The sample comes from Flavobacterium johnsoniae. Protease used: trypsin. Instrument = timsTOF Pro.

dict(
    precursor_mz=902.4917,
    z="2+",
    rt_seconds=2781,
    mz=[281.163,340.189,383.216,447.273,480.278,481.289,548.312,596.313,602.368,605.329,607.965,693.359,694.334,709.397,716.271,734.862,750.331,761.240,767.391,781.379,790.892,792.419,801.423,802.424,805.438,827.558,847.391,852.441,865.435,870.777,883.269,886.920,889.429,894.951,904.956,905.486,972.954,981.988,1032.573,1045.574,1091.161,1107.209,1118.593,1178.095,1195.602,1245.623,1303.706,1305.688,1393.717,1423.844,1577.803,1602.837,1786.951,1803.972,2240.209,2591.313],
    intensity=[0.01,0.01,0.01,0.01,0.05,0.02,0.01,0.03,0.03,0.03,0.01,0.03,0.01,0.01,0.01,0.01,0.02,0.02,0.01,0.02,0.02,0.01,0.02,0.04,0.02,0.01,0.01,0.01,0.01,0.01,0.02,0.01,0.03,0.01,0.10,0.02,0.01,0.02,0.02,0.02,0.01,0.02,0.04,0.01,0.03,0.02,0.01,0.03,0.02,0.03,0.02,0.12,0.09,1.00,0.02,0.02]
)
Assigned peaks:
- y5, 548.312
- y6, 605.329
- y8, 805.438
- y10, 1032.573
- y15, 1577.803
- p, 1803.972
ID: ILWSNASNLLSGNISSK
Assignment confidence: 0.90
Modified residues: none
Formula: C79H130N22O26
Precursor error: +9.0 ppm
Matched intensity: 49%
Bonds covered: 5 of 16
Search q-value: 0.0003
Residues the ladder does not order: W3-S7, N8-L9, L10-S11, N13-K17